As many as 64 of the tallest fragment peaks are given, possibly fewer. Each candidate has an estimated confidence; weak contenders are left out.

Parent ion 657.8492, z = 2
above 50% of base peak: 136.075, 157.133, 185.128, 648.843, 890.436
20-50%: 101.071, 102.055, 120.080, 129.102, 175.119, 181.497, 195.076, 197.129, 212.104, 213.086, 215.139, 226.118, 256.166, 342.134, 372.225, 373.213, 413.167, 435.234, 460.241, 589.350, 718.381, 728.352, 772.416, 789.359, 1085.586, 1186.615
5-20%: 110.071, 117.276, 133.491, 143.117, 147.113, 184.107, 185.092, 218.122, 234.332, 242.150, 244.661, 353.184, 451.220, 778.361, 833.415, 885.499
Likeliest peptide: QTEALQLASPEK
Estimated confidence: near certain, 99%
Mods: none
Molecular formula: C56H95N15O21
Precursor error: +0.9 ppm
Share of listed intensity explained: 33%
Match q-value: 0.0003
From protein: Microneme protein, putative (TGME49_208730, S8GKM2)
Location: 115-126
Protein's organism: Toxoplasma gondii
Precursor neutral mass: 1313.684 Da
Residues whose order the peaks leave open: E3-A4, Q6-A8, P10-E11
Marked peaks: 147.113 -> y1 | 373.213 -> y3 | 460.241 -> y4 | 772.416 -> y7 | 885.499 -> y8 | 1085.586 -> y10 | 1186.615 -> y11 | 129.102 -> y1-H2O | 212.104 -> b2-H2O | 213.086 -> b2-NH3 | 342.134 -> b3-NH3 | 413.167 -> b4-NH3 | 101.071 -> a1 | 648.843 -> prec-H2O++ | 102.055 -> immonium E

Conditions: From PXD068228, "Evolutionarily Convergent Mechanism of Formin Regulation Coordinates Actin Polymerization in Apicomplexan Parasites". This sample is of Toxoplasma gondii ME49 origin. Recorded for this sample: strain: ME49; extract: in-gel tryptic digest. Proteolytic enzyme: trypsin. Mass spectrometer: Orbitrap Eclipse.